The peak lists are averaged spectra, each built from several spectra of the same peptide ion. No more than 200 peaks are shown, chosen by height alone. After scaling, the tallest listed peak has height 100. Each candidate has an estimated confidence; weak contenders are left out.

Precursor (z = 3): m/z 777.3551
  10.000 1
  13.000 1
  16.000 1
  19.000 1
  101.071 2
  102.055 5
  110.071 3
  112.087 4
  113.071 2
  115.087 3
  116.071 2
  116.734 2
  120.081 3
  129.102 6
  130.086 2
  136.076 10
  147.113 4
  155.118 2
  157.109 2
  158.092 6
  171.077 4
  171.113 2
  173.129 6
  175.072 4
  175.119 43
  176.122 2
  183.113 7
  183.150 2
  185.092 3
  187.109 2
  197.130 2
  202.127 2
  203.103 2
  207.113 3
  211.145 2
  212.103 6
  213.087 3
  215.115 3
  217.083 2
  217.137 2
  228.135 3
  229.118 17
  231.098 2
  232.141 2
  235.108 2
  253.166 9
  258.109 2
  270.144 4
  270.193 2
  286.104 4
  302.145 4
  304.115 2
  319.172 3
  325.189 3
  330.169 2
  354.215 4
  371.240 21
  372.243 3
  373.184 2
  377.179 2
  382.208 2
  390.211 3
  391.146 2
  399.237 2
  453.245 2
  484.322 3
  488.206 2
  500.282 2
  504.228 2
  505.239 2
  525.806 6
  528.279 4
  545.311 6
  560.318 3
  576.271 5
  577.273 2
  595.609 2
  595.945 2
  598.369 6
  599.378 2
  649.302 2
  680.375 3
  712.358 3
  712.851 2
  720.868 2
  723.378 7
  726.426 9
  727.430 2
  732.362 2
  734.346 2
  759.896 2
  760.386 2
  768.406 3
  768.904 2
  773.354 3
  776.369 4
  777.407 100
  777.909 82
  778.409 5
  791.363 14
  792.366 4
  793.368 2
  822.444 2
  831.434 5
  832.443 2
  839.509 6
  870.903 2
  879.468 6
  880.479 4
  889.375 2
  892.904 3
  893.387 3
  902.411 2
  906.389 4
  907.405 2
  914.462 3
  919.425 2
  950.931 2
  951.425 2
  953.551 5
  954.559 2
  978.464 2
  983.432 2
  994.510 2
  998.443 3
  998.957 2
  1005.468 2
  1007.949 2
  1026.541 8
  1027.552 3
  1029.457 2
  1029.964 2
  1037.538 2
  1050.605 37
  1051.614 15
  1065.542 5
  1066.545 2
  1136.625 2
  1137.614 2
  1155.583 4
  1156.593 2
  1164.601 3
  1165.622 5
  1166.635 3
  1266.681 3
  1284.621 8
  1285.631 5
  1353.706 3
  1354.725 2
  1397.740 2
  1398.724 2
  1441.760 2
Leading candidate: VETTDGVVQLSGTVDSQAQSDR with a potassium ion in place of a proton (+37.956 Da); the site is not settled
Posterior probability: 90%
Source protein: Osmotically-inducible protein Y (osmY, P0AFH8); Location: 159-180
Explained peaks:
imm(Q): 101.071
imm(E): 102.055
imm(R-NH3): 112.087
y1-H2O: 157.109
y1-NH3: 158.092
y1: 175.119
y1 M+1: 176.122
b2: 229.118
b3: 330.169
y3: 377.179
y4-NH3: 488.206
y4: 505.239
y5: 576.271
y5 M+1: 577.273
y7-H2O: 773.354
y7: 791.363
y7 M+1: 792.366
y7 M+2: 793.368
y17++: 892.904

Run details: The sample was sourced from Escherichia coli. How were the ions fragmented? By HCD.